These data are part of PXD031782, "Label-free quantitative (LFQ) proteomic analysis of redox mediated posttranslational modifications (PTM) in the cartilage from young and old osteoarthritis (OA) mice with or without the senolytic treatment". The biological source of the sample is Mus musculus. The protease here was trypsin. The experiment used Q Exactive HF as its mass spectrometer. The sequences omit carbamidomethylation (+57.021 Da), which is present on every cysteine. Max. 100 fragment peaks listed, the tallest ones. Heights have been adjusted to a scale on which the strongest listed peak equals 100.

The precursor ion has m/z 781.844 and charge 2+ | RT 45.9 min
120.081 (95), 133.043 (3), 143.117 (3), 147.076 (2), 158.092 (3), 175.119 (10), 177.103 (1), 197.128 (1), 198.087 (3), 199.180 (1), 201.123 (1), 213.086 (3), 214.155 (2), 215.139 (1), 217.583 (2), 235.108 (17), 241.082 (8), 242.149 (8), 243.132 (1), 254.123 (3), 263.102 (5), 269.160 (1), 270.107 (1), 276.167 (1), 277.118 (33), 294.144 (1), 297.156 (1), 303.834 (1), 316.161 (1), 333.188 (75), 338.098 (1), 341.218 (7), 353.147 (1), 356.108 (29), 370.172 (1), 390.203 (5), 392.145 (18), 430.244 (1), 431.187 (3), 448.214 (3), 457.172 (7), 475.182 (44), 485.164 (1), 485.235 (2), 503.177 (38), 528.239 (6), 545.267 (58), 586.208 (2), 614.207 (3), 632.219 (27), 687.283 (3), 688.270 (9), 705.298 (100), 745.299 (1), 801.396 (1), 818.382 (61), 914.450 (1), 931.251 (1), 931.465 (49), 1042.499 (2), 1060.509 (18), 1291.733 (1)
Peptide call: [-17.0265]-QEDFELLCPDGTR
Posterior probability: 0.99
Other possibilities: none in contention
Calculated monoisotopic mass: 1561.6719 Da
Explained intensity: 93%
Order not shown by the fragments: Q1-E2
Peak annotations: y6 = 705.298; immonium F = 120.081; y3 = 333.188; y7 = 818.382; y5 = 545.267; y8 = 931.465; a4 = 475.182; b4 = 503.177; int. FE = 277.118; b3 = 356.108; b5 = 632.219; y9 = 1060.509; int. EDF = 392.145; int. DF-28 = 235.108; y1 = 175.119; y6-17 = 688.270; b2 = 241.082; y5-17 = 528.239; int. DF = 263.102; int. FEL = 390.203; y4-17 = 431.187; y6-18 = 687.283; b5-18 = 614.207; y1-17 = 158.092; a2 = 213.086; immonium C(cam) = 133.043; y4 = 448.214; y9-18 = 1042.499; b3-18 = 338.098; b4-18 = 485.164; b6 = 745.299; y2 = 276.167; int. EL = 243.132; int. EL-28 = 215.139; y3-17 = 316.161; int. PDG = 270.107